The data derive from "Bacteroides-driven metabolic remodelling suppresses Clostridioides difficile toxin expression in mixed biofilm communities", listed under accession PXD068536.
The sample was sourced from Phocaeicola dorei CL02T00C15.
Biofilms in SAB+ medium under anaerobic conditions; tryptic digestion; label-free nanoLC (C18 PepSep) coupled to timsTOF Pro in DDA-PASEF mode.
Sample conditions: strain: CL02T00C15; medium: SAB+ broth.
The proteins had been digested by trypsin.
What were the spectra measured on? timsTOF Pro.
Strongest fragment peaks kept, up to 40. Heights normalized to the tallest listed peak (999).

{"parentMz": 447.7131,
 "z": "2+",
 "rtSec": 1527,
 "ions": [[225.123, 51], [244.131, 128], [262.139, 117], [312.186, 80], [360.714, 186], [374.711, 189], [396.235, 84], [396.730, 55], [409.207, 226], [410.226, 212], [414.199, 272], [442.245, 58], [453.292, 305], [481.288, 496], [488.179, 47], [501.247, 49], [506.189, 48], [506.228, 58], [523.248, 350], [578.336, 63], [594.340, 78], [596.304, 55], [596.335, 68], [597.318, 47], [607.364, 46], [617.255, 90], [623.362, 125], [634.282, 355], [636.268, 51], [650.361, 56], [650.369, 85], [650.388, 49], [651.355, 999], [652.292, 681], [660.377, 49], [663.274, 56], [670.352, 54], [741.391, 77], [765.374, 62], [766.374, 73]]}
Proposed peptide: EIENFDK - highly likely, 95%
Mods: none | Monoisotopic mass: 893.4131 Da | Mass error: -1.6 ppm | Precursor neutral mass: 893.412 Da | Order not shown by the fragments: D6-K7
Fragment matches: 225.123 [b2-H2O], 244.131 [y2-H2O], 262.139 [y2], 409.207 [y3], 506.189 [internal ENFD], 506.228 [y4-NH3], 523.248 [y4], 634.282 [y5-H2O], 652.292 [y5], 765.374 [y6]